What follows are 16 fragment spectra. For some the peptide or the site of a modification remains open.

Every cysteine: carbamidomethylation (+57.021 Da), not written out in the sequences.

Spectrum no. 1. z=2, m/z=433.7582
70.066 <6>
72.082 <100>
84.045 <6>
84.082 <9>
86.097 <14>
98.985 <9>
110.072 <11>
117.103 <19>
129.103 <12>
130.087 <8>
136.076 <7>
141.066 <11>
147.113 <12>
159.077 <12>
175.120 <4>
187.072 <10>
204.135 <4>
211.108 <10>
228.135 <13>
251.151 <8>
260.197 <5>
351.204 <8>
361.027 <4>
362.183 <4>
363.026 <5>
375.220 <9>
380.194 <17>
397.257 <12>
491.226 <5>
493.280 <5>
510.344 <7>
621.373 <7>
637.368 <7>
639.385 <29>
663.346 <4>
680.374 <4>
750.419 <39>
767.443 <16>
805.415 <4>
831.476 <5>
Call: VQEIHIK
Posterior probability: 99%
Precursor neutral mass: 865.502 Da
Annotated peaks:
- y1, 147.113
- y2, 260.197
- y3, 397.257
- y4, 510.344
- y5, 639.385
- y6, 767.443
- b2, 228.135
- y1-H2O, 129.103
- y1-NH3, 130.087
- y5-H2O, 621.373
- y6-NH3, 750.419
- y6-H2O^2, 375.220
- b2-NH3, 211.108
- internal IH, 251.151
- internal EIH-H2O, 362.183
- internal EIH, 380.194
- internal EIHI, 493.280
- imm. V, 72.082
- imm. E-H2O, 84.045
- imm. K-NH3, 84.082
- imm. L/I, 86.097
- imm. H, 110.072

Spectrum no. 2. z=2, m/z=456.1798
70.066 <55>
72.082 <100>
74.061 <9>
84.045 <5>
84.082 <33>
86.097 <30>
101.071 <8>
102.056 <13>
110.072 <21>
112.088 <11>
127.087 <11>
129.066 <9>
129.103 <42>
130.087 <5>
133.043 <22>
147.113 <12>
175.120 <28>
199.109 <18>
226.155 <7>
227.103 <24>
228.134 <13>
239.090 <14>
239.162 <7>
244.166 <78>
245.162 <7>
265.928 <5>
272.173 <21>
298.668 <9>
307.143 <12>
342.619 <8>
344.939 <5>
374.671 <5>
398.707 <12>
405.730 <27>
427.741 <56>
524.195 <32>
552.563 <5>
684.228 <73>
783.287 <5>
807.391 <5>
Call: AGVCGCCK
Posterior probability: 99%
Precursor neutral mass: 910.345 Da
Annotated peaks:
- y1, 147.113
- y2, 307.143
- y4, 524.195
- y5, 684.228
- y5^2, 342.619
- y6, 783.287
- b2, 129.066
- b3, 228.134
- y1-H2O, 129.103
- y1-NH3, 130.087
- a2, 101.071
- imm. V, 72.082
- imm. K-NH3, 84.082
- imm. C(cam), 133.043

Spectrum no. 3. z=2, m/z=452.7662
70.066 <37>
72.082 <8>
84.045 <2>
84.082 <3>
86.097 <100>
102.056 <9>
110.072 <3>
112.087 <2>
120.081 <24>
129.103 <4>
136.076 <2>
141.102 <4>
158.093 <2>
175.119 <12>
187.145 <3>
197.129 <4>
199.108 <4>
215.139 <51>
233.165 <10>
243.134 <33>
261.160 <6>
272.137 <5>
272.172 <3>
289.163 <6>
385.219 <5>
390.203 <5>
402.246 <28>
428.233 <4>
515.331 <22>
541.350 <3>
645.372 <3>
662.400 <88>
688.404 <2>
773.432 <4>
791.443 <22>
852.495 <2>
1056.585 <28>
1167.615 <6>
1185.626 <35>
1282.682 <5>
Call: LEFIINR
Posterior probability: 99%
Precursor neutral mass: 903.518 Da
Annotated peaks:
- y1, 175.119
- y2, 289.163
- y3, 402.246
- y4, 515.331
- y5, 662.400
- y6, 791.443
- b2, 243.134
- b3, 390.203
- y1-NH3, 158.093
- y2-NH3, 272.137
- y3-NH3, 385.219
- y5-NH3, 645.372
- y6-H2O, 773.432
- a2, 215.139
- internal FI-CO, 233.165
- internal FI, 261.160
- imm. E-H2O, 84.045
- imm. L/I, 86.097
- imm. E, 102.056
- imm. R-NH3, 112.087
- imm. F, 120.081

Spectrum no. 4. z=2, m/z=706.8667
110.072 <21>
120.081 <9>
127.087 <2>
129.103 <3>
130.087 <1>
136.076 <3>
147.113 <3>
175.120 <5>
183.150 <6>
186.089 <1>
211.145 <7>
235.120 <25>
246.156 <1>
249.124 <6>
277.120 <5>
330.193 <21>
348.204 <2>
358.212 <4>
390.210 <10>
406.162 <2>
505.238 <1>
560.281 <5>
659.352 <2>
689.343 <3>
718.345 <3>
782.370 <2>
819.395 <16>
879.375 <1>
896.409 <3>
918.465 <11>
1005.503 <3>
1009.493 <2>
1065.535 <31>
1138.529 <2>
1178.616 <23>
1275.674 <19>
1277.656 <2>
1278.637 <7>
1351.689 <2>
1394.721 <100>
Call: HPLFVTNVDNTR
Posterior probability: 99%
Precursor neutral mass: 1411.719 Da
Annotated peaks:
- y1, 175.120
- y3, 390.210
- y4, 505.238
- y6, 718.345
- y7, 819.395
- y8, 918.465
- y9, 1065.535
- y10, 1178.616
- y11, 1275.674
- b2, 235.120
- b3, 348.204
- b3-H2O, 330.193
- b10-H2O^2, 560.281
- internal PL-CO, 183.150
- internal PL, 211.145
- internal PLF, 358.212
- imm. H, 110.072
- imm. F, 120.081

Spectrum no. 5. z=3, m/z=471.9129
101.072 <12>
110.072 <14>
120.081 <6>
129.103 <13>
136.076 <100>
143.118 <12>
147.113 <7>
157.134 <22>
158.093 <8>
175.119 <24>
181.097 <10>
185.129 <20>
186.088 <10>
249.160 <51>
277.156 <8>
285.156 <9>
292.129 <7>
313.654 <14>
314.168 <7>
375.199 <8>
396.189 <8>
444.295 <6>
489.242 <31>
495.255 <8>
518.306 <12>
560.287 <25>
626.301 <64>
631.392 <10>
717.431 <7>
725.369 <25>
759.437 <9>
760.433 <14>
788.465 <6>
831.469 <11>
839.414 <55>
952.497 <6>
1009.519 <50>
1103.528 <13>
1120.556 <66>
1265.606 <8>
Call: LYQGINVHNAER
Posterior probability: 99%
Precursor neutral mass: 1412.717 Da
Annotated peaks:
- y1, 175.119
- y3, 375.199
- y4, 489.242
- y5, 626.301
- y5^2, 313.654
- y6, 725.369
- y7, 839.414
- y8, 952.497
- y9, 1009.519
- b2, 277.156
- y1-NH3, 158.093
- y10-NH3, 1120.556
- y10-H2O^2, 560.287
- a2, 249.160
- internal QG, 186.088
- internal GIN, 285.156
- internal YQ, 292.129
- imm. Q, 101.072
- imm. H, 110.072
- imm. Y, 136.076

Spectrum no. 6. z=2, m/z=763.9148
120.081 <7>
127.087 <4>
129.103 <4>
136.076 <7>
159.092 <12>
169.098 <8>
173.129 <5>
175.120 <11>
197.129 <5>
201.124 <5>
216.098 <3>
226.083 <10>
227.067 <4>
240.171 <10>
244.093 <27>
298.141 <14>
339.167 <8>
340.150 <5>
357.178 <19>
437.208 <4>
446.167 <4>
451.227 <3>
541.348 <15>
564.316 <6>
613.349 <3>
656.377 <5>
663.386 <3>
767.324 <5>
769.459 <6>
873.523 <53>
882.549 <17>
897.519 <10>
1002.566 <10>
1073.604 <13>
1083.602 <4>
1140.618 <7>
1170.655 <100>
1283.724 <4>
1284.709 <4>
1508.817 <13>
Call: QDLPAEPLVLFER
Posterior probability: 99%
Precursor neutral mass: 1525.815 Da
Annotated peaks:
- y1, 175.120
- y3, 451.227
- y4, 564.316
- y5, 663.386
- y7, 873.523
- y8, 1002.566
- y9, 1073.604
- y10, 1170.655
- b2, 244.093
- b3, 357.178
- b2-H2O, 226.083
- b2-NH3, 227.067
- b3-H2O, 339.167
- b3-NH3, 340.150
- b4-NH3, 437.208
- a2, 216.098
- internal PA, 169.098
- internal PAE, 298.141
- imm. F, 120.081

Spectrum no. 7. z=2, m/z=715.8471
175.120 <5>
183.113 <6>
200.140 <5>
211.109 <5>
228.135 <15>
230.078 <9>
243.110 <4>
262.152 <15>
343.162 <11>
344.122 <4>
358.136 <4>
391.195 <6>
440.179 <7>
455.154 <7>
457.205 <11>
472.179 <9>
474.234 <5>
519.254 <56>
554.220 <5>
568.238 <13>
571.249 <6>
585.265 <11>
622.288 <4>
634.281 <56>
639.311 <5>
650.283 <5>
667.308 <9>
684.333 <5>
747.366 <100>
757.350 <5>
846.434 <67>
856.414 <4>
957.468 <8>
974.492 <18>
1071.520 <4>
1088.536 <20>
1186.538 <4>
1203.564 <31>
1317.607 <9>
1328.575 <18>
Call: INDNQVIDGAESR
Posterior probability: 99%
Precursor neutral mass: 1429.680 Da
Annotated peaks:
- y1, 175.120
- y2, 262.152
- y3, 391.195
- y5, 519.254
- y6, 634.281
- y7, 747.366
- y8, 846.434
- y9, 974.492
- y10, 1088.536
- y11, 1203.564
- y12, 1317.607
- b2, 228.135
- b3, 343.162
- b4, 457.205
- b5, 585.265
- b6, 684.333
- y9-NH3, 957.468
- y10-NH3, 1071.520
- y11-NH3, 1186.538
- b2-NH3, 211.109
- b4-NH3, 440.179
- b5-NH3, 568.238
- b6-NH3, 667.308
- a2, 200.140
- internal ND, 230.078
- internal NQ, 243.110
- internal NDN, 344.122
- internal DNQ, 358.136
- internal NDNQ, 472.179

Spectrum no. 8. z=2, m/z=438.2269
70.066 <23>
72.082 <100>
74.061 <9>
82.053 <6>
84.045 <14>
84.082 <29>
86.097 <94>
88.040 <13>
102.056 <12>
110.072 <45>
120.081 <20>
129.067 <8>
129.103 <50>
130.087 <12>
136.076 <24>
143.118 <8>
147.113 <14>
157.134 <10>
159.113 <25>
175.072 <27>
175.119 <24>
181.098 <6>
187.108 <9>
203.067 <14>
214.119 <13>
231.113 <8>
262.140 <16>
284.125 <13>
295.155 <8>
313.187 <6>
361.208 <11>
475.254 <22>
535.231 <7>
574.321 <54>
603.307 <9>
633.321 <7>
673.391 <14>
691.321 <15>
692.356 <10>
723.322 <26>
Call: DSVVNVDK
Posterior probability: 99%
Precursor neutral mass: 874.439 Da
Annotated peaks:
- y1, 147.113
- y2, 262.140
- y3, 361.208
- y4, 475.254
- y5, 574.321
- y6, 673.391
- b2, 203.067
- y1-H2O, 129.103
- y1-NH3, 130.087
- b3-H2O, 284.125
- a1, 88.040
- a2, 175.072
- internal VVN, 313.187
- imm. V, 72.082
- imm. K-NH3, 84.082

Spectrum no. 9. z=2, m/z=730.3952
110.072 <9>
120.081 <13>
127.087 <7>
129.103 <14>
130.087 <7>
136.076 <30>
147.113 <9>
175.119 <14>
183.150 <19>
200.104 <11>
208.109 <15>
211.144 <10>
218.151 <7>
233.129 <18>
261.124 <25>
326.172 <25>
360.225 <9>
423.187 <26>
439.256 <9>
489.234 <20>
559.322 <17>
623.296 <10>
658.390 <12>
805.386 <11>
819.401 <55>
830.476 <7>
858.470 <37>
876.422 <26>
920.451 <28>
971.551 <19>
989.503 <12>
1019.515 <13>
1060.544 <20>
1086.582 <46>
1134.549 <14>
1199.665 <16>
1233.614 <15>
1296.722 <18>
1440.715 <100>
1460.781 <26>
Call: YPIDIEAVAQAAAK
Posterior probability: 99%
Precursor neutral mass: 1458.776 Da
Annotated peaks:
- y1, 147.113
- y2, 218.151
- y4, 360.225
- y6, 559.322
- y7, 658.390
- y9, 858.470
- y10, 971.551
- y11, 1086.582
- y12, 1199.665
- y13, 1296.722
- b2, 261.124
- b4, 489.234
- y1-H2O, 129.103
- y1-NH3, 130.087
- a2, 233.129
- internal PID, 326.172
- internal PIDI, 439.256
- imm. Y, 136.076

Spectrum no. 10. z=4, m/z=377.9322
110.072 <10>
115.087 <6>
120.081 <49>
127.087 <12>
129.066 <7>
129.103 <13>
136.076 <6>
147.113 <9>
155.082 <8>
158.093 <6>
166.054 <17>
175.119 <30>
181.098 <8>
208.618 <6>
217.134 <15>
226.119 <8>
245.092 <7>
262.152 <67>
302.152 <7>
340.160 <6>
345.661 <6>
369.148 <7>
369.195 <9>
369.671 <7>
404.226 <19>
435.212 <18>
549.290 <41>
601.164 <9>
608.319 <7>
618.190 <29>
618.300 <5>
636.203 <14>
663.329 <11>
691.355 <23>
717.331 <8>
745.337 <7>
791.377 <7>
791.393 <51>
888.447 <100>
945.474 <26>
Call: CLAM[+15.9949]VPFAEPMAR
Posterior probability: 55%
Other possibilities: CLAMVPFAEPM[+15.9949]AR (prob. 30%)
The peaks do not settle the modification site.
Precursor neutral mass: 1507.700 Da
Annotated peaks under the best match:
- y1, 175.119
- y5^2, 302.152
- y11^2, 618.300
- y1-NH3, 158.093
- imm. F, 120.081

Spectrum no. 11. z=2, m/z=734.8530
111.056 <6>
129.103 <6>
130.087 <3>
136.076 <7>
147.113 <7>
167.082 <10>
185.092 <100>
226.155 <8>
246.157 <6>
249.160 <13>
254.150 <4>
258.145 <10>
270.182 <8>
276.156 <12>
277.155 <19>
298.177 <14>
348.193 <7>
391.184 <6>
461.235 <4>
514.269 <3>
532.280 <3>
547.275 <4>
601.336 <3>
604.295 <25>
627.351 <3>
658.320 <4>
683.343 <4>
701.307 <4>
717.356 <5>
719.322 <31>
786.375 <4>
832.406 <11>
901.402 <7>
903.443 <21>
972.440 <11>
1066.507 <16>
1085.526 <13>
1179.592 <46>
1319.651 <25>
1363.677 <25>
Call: SPLM[+15.9949]IDSAEFSQK
Posterior probability: 90%
Precursor neutral mass: 1467.691 Da
Annotated peaks:
- y1, 147.113
- b2, 185.092
- b3, 298.177
- y1-H2O, 129.103
- y1-NH3, 130.087
- y2-NH3, 258.145
- y12-H2O, 1363.677
- b2-H2O, 167.082
- a3, 270.182

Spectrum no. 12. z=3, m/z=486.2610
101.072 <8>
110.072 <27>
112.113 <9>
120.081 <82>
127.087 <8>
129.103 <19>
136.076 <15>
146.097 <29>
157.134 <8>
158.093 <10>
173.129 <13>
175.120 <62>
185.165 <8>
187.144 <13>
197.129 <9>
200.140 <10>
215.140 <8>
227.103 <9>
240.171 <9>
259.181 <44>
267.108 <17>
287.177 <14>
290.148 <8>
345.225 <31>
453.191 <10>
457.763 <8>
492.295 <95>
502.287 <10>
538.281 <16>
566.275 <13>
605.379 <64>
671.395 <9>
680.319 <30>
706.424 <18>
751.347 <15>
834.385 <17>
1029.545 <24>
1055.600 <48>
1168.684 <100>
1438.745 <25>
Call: HEWLNATLFAVR
Posterior probability: 99%
Precursor neutral mass: 1455.761 Da
Annotated peaks:
- y1, 175.120
- y3, 345.225
- y4, 492.295
- y5, 605.379
- y6, 706.424
- b2, 267.108
- b3, 453.191
- b4, 566.275
- b5, 680.319
- b6, 751.347
- y1-NH3, 158.093
- b7-H2O, 834.385
- a4, 538.281
- internal TL-CO, 187.144
- internal TL-H2O, 197.129
- internal TL, 215.140
- imm. H, 110.072
- imm. F, 120.081

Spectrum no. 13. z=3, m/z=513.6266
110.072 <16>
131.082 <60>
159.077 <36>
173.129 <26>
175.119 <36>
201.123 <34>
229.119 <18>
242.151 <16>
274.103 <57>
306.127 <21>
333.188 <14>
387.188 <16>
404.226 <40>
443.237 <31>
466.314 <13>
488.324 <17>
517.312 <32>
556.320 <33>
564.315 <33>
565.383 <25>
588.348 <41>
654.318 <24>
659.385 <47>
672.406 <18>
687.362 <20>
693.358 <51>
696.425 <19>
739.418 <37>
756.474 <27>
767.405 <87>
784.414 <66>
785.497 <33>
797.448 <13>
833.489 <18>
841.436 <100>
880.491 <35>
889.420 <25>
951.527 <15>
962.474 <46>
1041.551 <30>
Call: VRDEPGLLAALAASR
Posterior probability: 99%
Precursor neutral mass: 1537.858 Da
Annotated peaks:
- y1, 175.119
- y3, 333.188
- y4, 404.226
- y5, 517.312
- y6, 588.348
- y7, 659.385
- b6, 654.318
- b7, 767.405
- b8, 880.491
- b9, 951.527

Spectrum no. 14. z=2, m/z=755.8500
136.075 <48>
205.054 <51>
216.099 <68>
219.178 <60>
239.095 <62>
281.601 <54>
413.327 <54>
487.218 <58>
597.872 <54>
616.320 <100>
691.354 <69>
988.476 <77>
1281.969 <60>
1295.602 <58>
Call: NTSDYQVDYHLR
Posterior probability: 60%
Precursor neutral mass: 1509.685 Da
Annotated peaks:
- y10, 1295.602
- b2, 216.099
- imm. Y, 136.075

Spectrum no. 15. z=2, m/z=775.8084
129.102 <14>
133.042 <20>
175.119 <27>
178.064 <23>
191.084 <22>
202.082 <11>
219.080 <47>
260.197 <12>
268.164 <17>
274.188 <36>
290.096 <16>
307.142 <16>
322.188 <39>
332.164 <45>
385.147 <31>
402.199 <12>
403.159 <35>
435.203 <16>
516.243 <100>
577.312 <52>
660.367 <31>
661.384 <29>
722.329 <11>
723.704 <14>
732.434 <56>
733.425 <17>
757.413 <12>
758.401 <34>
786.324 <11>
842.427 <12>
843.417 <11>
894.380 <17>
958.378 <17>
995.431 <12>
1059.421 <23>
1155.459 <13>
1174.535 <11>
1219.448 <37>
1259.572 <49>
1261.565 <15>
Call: M[+15.9949]ALCTGDM[+15.9949]GFGACK
Posterior probability: 99%
Precursor neutral mass: 1549.602 Da
Annotated peaks:
- y2, 307.142
- y4, 435.203
- y7, 786.324
- y9, 958.378
- y10, 1059.421
- y11, 1219.448
- b2, 219.080
- b3, 332.164
- y1-H2O, 129.102
- y7-CH4SO, 722.329
- y7-NH3^2, 385.147
- y9-CH4SO, 894.380
- y10-CH4SO, 995.431
- y11-CH4SO, 1155.459
- b3-CH4SO, 268.164
- a2, 191.084
- imm. C(cam), 133.042

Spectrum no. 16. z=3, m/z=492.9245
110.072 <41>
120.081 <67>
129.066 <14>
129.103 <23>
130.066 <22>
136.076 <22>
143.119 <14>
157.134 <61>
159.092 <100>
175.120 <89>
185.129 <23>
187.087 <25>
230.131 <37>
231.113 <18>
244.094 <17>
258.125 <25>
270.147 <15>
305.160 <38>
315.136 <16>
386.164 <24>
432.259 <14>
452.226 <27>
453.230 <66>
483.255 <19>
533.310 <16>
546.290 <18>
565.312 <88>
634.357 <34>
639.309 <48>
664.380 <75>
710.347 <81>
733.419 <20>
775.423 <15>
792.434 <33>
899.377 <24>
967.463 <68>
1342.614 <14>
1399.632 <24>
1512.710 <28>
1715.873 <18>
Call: ALDAGAWQVINYR
Posterior probability: 99%
Precursor neutral mass: 1475.752 Da
Annotated peaks:
- y1, 175.120
- y3, 452.226
- y4, 565.312
- y5, 664.380
- y6, 792.434
- b2, 185.129
- a2, 157.134
- internal DAG, 244.094
- imm. Y, 136.076
- imm. W, 159.092

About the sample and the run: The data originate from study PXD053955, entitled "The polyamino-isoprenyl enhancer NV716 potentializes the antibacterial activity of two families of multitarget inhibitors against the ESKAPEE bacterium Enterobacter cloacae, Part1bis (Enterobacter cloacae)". organism=Enterobacter cloacae. The proteins were cleaved with trypsin. Source instrument: Q Exactive Plus. Processing: isotope clusters collapsed and converted to charge 1; other peaks left as measured.